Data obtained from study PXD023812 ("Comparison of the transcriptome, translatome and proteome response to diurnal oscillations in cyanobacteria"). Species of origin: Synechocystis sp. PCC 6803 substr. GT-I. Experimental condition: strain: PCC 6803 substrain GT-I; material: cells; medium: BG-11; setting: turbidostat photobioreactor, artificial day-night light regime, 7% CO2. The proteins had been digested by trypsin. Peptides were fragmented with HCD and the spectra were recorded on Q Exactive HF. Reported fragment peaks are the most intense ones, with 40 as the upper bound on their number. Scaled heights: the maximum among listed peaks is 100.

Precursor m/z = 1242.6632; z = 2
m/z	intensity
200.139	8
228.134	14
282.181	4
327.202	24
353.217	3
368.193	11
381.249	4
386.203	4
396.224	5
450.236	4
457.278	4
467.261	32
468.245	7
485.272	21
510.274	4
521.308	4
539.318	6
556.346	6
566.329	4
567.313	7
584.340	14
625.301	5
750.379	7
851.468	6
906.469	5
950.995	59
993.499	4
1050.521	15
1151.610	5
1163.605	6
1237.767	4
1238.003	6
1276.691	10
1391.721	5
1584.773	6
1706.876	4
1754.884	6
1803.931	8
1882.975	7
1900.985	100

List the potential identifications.
- NLVSAVPPAMLDLLGSGVGFGGDAVK (confidence 0.99)

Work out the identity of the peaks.
200.139 a2 | 228.134 b2 | 327.202 b3 | 396.224 b4-18 | 457.278 a5 | 467.261 b5-18 | 468.245 b5-17 | 485.272 b5 | 510.274 int. PPAML | 556.346 a6 | 566.329 b6-18 | 567.313 b6-17 | 584.340 b6 | 625.301 int. PPAMLD | 750.379 y8 | 906.469 y10 | 950.995 y20(2+) | 993.499 y11 | 1050.521 y12 | 1163.605 y13 | 1276.691 y14 | 1391.721 y15 | 1706.876 y18 | 1803.931 y19 | 1882.975 y20-18 | 1900.985 y20

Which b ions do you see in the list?
b2, b3, b5 and b6.

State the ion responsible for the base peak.
The peak at m/z 1900.985 belongs to y20, i.e. the last 20 residues (PPAMLDLLGSGVGFGGDAVK), charge 1+.

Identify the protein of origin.
Glutathione S-transferase (gst1, P74665), residues 134 to 159.